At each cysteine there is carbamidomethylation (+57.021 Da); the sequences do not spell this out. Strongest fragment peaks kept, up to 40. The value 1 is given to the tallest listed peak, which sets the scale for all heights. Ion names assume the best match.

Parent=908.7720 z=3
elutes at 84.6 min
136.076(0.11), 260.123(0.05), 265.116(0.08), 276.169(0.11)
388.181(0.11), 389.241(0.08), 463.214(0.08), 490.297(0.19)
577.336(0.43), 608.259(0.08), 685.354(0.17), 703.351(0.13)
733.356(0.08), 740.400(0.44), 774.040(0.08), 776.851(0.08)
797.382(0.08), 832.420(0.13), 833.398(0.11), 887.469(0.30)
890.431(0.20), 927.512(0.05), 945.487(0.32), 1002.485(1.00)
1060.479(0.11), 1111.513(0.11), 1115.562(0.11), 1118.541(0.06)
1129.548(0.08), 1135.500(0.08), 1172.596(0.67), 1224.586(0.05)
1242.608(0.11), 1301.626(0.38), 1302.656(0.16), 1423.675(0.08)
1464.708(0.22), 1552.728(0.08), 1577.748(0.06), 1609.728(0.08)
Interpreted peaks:
y2 +TR 276.17
y4 +TI 490.30
y5 +S 577.34
y6 +Y 740.40
y7 +F 887.47
y8 +D 1002.49
y9 +I 1115.56
y10 +G 1172.60
y11 +E 1301.63
y12 +Y 1464.71
y15²⁺ +DSL 890.43
y19²⁺ 1118.54
b3 +STA 260.12
b4 +Q 388.18
b7 +TTI 703.35
b8 +E 832.42
b9 +I 945.49
b13 1423.68
b14 +E 1552.73
b15 +G 1609.73
y21-NH3²⁺ 1224.59
b7-H2O 685.35
b11-H2O 1129.55
b12-H2O 1242.61
internal-LYEG 463.21
imm. Y 136.08
First choice: STAQTTIEIDSLYEGIDFYSTITR
Confidence: highly likely, 90%
Lower-ranked matches: none
Modified residues: none; Elemental formula: C120H186N28O44; Theoretical neutral mass: 2723.3178 Da; Explained intensity: 82%; Bonds covered: 16 of 23; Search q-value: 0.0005; Neutral mass: 2723.294 Da; Cleavage: one end was not made by the enzyme; Residues whose order the peaks leave open: S1-A3, T6-I7, D10-L12, T21-I22, T23-R24

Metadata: Sample species: Arabidopsis thaliana. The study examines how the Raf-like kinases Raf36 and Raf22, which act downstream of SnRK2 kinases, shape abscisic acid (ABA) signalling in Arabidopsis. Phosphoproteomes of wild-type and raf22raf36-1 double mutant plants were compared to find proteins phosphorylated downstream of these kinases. The peptides come from proteins digested with trypsin. Which instrument? TripleTOF 5600.